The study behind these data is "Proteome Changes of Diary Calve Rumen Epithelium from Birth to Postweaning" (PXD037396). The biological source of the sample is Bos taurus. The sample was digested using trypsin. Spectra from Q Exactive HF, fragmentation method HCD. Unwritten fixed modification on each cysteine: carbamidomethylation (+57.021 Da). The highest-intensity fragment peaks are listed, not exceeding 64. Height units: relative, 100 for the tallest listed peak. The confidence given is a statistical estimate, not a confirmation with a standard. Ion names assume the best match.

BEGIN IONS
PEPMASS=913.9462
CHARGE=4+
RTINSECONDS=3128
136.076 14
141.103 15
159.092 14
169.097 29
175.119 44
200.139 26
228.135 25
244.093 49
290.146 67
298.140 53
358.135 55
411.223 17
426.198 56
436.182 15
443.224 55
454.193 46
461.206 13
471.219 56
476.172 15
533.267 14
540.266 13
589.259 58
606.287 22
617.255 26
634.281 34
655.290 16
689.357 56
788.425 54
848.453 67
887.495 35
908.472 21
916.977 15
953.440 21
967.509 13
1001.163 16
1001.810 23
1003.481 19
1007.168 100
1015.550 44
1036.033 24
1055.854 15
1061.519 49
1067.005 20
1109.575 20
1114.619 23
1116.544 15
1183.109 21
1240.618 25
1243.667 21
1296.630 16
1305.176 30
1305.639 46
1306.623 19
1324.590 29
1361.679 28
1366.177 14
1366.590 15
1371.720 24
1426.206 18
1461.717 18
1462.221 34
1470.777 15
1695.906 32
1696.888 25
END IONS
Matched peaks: 175.119 = y1 +R; 290.146 = y2 +D; 533.267 = y4 +KD; 689.357 = y6 +GV; 788.425 = y7 +V; 887.495 = y8 +V; 1015.550 = y9 +Q; 1114.619 = y10 +V; 1243.667 = y11 +E; 1371.720 = y12 +Q; 1470.777 = y13 +V; 1695.906 = y15 +PQ; 848.453 = y15^2; 916.977 = y16^2 +H; 967.509 = y17^2 +T; 1036.033 = y18^2 +H; 1109.575 = y19^2 +F; 1183.109 = y20^2 +F; 1240.618 = y21^2 +D; 1361.679 = y23^2 +LE; 1426.206 = y24^2 +E; 1461.717 = y25^2 +A; 1007.168 = y26^3 +P; 1061.519 = y27^3 +Y; 244.093 = b3 +GGE; 358.135 = b4 +N; 471.219 = b5 +I; 634.281 = b6 +Y; 908.472 = y16-NH3^2; 1296.630 = y22-NH3^2; 454.193 = b5-NH3; 617.255 = b6-NH3; 443.224 = a5; 606.287 = a6; 141.103 = int(PA-CO); 169.097 = int(PA); 200.139 = int(NI-CO); 228.135 = int(NI); 298.140 = int(PAE); 411.223 = int(PAEL); 461.206 = int(YPAE); 540.266 = int(PAELE); 655.290 = int(PAELED); 136.076 = Imm-Y; 1462.221 = y25^2 isotope
Interpretation: GGENIYPAELEDFFHTHPQVQEVQVVGVKDDR (99%)
Precursor error: -1.0 ppm | Intensity explained: 76% | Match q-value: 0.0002 | Protein match: Medium-chain acyl-CoA ligase ACSF2, mitochondrial (ACSF2, Q17QJ1) | Organism: Bos taurus | Measured neutral mass: 3651.756 Da